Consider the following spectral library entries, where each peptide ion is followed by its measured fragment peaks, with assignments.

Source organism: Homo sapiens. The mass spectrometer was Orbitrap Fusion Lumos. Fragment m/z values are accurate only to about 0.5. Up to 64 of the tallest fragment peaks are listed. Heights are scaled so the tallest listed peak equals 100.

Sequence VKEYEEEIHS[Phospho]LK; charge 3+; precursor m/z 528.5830
129.15[100] <y1-18>
130.11[22]
136.12[15] <imm(Y)>
143.13[9]
147.14[16] <y1>
171.10[11]
228.20[14] <b2>
244.16[9]
260.21[10] <y2>
265.13[13]
275.21[9]
329.23[11] <y3-98 or a3>
332.17[12]
362.15[9]
366.07[9]
388.00[11]
396.41[21]
427.36[13] <y3>
437.55[9]
451.97[13]
457.62[23]
458.46[9]
459.64[9]
463.14[28]
464.06[9]
466.30[30] <y4-98>
467.33[11] <y4-98 isotope>
471.24[12]
472.12[10]
476.29[9]
480.10[42] <b11^3+>
482.42[9]
484.50[21]
488.28[9]
490.25[27]
491.36[21]
495.95[50] <precursor-98^3+>
496.56[22]
497.26[51]
501.26[12]
502.28[9]
511.28[15]
512.22[14]
519.49[11]
520.35[22] <b4>
523.64[12]
524.36[12]
564.28[12] <y4>
565.24[9]
565.90[10]
579.42[10] <y5-98 or b9^2+>
614.22[14] <y9^2+ or b10-98^2+>
615.14[8]
620.72[13]
621.36[18]
622.13[11]
630.47[17]
670.43[21]
677.34[10] <y5>
678.64[10]
679.50[29]
694.08[29]
695.11[11]
743.52[9]
How sure: 99%

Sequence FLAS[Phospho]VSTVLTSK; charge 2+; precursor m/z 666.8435
120.04[62]
129.10[18] <y1-18>
130.18[10]
133.04[15]
136.04[22]
147.06[11] <y1>
157.20[11]
169.13[12]
175.20[11]
183.19[13]
185.12[10]
187.07[10]
199.15[10]
203.08[10]
227.20[12]
233.16[100] <a2>
234.19[21]
240.19[14]
241.10[9]
244.20[13]
261.12[50] <b2>
262.18[10]
270.14[10]
272.17[14]
298.16[10]
332.18[11] <b3>
335.22[24] <y3>
341.11[11]
355.14[10]
401.20[13] <b4-98>
429.26[12]
437.24[10]
448.26[22] <y4>
452.29[14]
455.17[12]
487.62[29]
488.31[18]
499.26[10] <b4>
520.25[10]
530.31[10] <y5-17>
538.23[9]
551.19[13]
553.20[14]
554.21[10]
567.35[11]
568.39[95]
569.36[36]
609.10[11]
617.29[10]
618.11[25]
621.27[10]
638.30[10]
639.22[11]
648.38[26] <y6>
649.30[24]
735.39[44] <y7>
736.44[16] <y7 isotope>
834.42[11] <y8>
903.54[17] <y9-98>
904.53[10] <y9-98 isotope>
931.60[10]
974.64[94] <y10-98>
975.57[42] <y10-98 isotope>
1001.54[11] <b10-98 or y9>
How sure: 99%